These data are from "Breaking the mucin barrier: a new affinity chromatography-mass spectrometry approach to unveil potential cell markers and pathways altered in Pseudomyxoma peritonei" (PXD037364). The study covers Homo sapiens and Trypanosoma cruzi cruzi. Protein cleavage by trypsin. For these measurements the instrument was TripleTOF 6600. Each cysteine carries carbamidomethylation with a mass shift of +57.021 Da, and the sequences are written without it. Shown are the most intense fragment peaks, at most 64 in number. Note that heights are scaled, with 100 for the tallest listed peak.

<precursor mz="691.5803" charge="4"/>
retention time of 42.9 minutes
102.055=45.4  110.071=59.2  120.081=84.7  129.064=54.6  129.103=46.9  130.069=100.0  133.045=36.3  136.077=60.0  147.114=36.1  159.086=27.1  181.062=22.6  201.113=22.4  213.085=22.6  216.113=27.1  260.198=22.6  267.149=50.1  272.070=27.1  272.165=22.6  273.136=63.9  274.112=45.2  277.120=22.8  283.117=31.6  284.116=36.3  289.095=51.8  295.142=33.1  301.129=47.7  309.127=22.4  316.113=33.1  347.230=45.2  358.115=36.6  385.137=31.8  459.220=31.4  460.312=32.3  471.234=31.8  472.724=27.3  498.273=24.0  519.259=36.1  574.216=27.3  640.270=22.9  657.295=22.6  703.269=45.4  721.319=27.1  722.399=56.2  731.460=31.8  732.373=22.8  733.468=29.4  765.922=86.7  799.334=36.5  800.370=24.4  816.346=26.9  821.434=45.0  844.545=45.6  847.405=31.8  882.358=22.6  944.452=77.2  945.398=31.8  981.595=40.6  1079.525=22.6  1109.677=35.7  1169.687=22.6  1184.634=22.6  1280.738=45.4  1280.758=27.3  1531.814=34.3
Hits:
1. NWSDAELECQSYGNGAHLASILSLK [very high]
Calculated monoisotopic mass: 2762.2970 Da; Intensity explained: 46%; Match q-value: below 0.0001; Source protein: Regenerating islet-derived protein 4 (REG4, Q9BYZ8); Residues: 50-74; Neutral mass: 2762.292 Da; Residues the ladder does not order: N1-W2, S3-A5, C9-Q10, G13-N14, G15-A16, A19-I21
Assigned peaks: 147.114 -> y1 +K, 260.198 -> y2 +L, 347.230 -> y3 +S, 460.312 -> y4 +L, 731.460 -> y7 +ASI, 844.545 -> y8 +L, 981.595 -> y9 +H, 1109.677 -> y11 +GA, 1280.738 -> y13 +GN, 722.399 -> y14(2+) +Y, 765.922 -> y15(2+) +S, 301.129 -> b2 +NW, 574.216 -> b5 +SDA, 703.269 -> b6 +E, 816.346 -> b7 +L, 945.398 -> b8 +E, 129.103 -> y1-18, 821.434 -> y16-17(2+), 283.117 -> b2-18, 799.334 -> b7-17, 273.136 -> a2, 316.113 -> int DAE, 102.055 -> Imm-E, 110.071 -> Imm-H, 133.045 -> Imm-C(cam), 136.077 -> Imm-Y